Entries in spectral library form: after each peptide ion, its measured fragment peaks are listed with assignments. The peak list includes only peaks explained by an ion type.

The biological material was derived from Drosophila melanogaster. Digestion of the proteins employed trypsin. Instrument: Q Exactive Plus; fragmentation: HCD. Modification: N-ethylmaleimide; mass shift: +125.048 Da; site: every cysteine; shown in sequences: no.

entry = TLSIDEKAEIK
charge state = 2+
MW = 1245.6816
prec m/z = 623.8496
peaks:
102.056 ... 4 = immonium E
129.102 ... 17 = y1-H2O
130.086 ... 9 = y1-NH3
147.113 ... 22 = y1
173.129 ... 13 = int(LS-CO)
187.144 ... 100 = a2
201.123 ... 12 = int(LS)
215.139 ... 45 = b2
229.118 ... 5 = int(ID)
243.134 ... 4 = int(EI)
260.197 ... 19 = y2
284.159 ... 8 = b3-H2O
302.171 ... 12 = b3
397.245 ... 4 = b4-H2O
460.277 ... 4 = y4
473.267 ... 5 = y8++
516.783 ... 42 = y9++
573.326 ... 9 = y10++
588.374 ... 4 = y5
614.841 ... 11 = precursor-H2O++
717.415 ... 8 = y6
832.441 ... 23 = y7
945.525 ... 10 = y8
987.500 ... 9 = b9
1032.558 ... 50 = y9
Confidence in the match: 99%

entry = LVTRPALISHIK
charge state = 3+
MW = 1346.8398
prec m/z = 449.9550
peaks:
110.072 ... 18 = immonium H
129.103 ... 12 = y1-H2O
130.087 ... 4 = y1-NH3
147.113 ... 9 = y1
185.128 ... 7 = int(AL)
185.165 ... 57 = a2
213.160 ... 15 = b2
260.197 ... 8 = y2
431.266 ... 27 = y8-NH3++
484.288 ... 8 = y4
568.352 ... 100 = y10++
597.371 ... 6 = y5
608.881 ... 4 = y11-H2O++
617.886 ... 49 = y11++
638.399 ... 6 = b6
751.484 ... 7 = b7
Confidence in the match: 99%

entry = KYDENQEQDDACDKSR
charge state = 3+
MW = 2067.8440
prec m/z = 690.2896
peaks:
175.119 ... 11 = y1
195.627 ... 9 = y3++
262.151 ... 17 = y2
292.166 ... 15 = b2
325.643 ... 7 = b5++
359.120 ... 6 = int(DEN)
367.169 ... 19 = y5++
372.152 ... 6 = int(ENQ)
389.673 ... 7 = b6++
390.246 ... 23 = y3
402.688 ... 50 = y6++
407.193 ... 16 = b3
445.681 ... 8 = b7-NH3++
454.194 ... 10 = b7++
460.201 ... 34 = y7++
505.274 ... 23 = y4
517.715 ... 15 = y8++
536.236 ... 14 = b4
572.738 ... 9 = y9-H2O++
573.232 ... 17 = y9-NH3++
581.744 ... 15 = y9++
633.252 ... 20 = b10++
637.259 ... 7 = y10-H2O++
646.266 ... 8 = y10++
650.281 ... 12 = b5
684.286 ... 23 = precursor-H2O+++
684.615 ... 100 = precursor-NH3+++
701.783 ... 7 = y11-NH3++
733.330 ... 46 = y5
761.311 ... 12 = b6-NH3
767.315 ... 16 = y12++
778.337 ... 32 = b6
804.368 ... 39 = y6
822.832 ... 6 = y13-H2O++
831.838 ... 21 = y13++
880.838 ... 9 = y14-NH3++
889.352 ... 52 = y14++
907.380 ... 28 = b7
919.395 ... 44 = y7
962.374 ... 11 = y15-NH3++
970.882 ... 61 = y15++
1016.408 ... 7 = y8-H2O
1034.422 ... 57 = y8
1145.457 ... 12 = y9-NH3
1150.468 ... 10 = b9
1162.482 ... 27 = y9
1265.492 ... 15 = b10
1291.522 ... 11 = y10
1336.529 ... 7 = b11
Confidence in the match: 99%

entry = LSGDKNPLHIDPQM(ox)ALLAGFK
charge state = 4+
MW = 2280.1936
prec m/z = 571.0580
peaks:
157.134 ... 8 = int(AL-CO)
173.129 ... 9 = a2
185.129 ... 12 = int(AL)
201.124 ... 11 = b2
226.119 ... 9 = int(PQ)
294.181 ... 9 = y2
325.188 ... 11 = int(NPL)
351.203 ... 24 = y3
360.224 ... 5 = y7++
366.178 ... 6 = int(HID)
422.240 ... 55 = y4
429.895 ... 5 = b12+++
472.581 ... 13 = b13+++
481.757 ... 8 = b9++
514.300 ... 5 = y10-CH4SO++
521.593 ... 33 = b14+++
535.324 ... 100 = y5
546.302 ... 9 = y10++
555.056 ... 8 = precursor-CH4SO++++
555.307 ... 12 = precursor-CH4SO++++ isotope
595.812 ... 71 = b11++
615.309 ... 8 = b6
644.339 ... 15 = b12++
648.409 ... 59 = y6
694.370 ... 6 = y19+++
699.861 ... 7 = b13-NH3++
708.368 ... 89 = b13++
719.445 ... 60 = y7
773.372 ... 7 = b14-NH3++
781.885 ... 22 = b14++
802.483 ... 14 = y8-CH4SO
808.891 ... 14 = b15-NH3++
817.404 ... 36 = b15++
825.447 ... 8 = b8
866.483 ... 22 = y8
873.945 ... 6 = b16++
962.509 ... 6 = b9
1075.589 ... 5 = b10
1190.617 ... 16 = b11
Confidence in the match: 99%